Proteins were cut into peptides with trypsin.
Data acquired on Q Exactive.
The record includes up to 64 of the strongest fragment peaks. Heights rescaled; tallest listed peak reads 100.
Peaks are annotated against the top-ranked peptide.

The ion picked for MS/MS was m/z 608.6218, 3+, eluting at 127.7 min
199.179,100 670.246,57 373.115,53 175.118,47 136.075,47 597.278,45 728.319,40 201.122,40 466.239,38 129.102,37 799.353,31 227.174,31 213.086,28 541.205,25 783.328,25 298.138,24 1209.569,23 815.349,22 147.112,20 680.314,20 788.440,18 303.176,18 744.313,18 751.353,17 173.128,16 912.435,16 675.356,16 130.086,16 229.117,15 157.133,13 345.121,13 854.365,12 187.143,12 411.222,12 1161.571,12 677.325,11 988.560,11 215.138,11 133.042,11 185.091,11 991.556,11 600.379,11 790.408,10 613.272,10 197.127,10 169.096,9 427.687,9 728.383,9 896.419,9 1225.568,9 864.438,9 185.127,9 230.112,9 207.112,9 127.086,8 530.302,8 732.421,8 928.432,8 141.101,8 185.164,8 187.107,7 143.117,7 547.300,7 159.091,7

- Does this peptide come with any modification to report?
  Yes, this peptide carries carbamidomethylation on C5 and oxidation on M11.

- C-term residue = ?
  Arginine, i.e. R.

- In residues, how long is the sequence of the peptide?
  It has 15 residues.

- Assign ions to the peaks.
  m/z 133.04: imm(C(cam))
m/z 136.08: imm(Y)
m/z 175.12: y1
m/z 199.18: a2
m/z 227.17: b2
m/z 298.14: int(PAE)
m/z 303.18: y2
m/z 373.12: int(PDC(cam))
m/z 411.22: int(PAEL)
m/z 466.24: y3
m/z 541.21: int(PDC(cam)PA)
m/z 597.28: y4
m/z 670.25: int(PDC(cam)PAE)
m/z 680.31: y5-CH4SO
m/z 744.31: y5
m/z 751.35: y6-CH4SO
m/z 815.35: y6
m/z 864.44: y7-CH4SO
m/z 896.42: b8
m/z 928.43: y7
m/z 1161.57: y10-CH4SO
m/z 1209.57: b11-H2O
m/z 1225.57: y10

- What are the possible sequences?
  LIPDC(cam)PAELAM(ox)MYQR
Estimated probability: 85%
Could also be: LIPDC(cam)PAELAMM(ox)YQR (prob. 15%)
The peaks do not settle the modification site.
Probably mixed in: DLSLLQIQMR/2 at m/z 608.84, with b2 229.12, y4 547.30, y5 675.36, y6 788.44, y8 988.56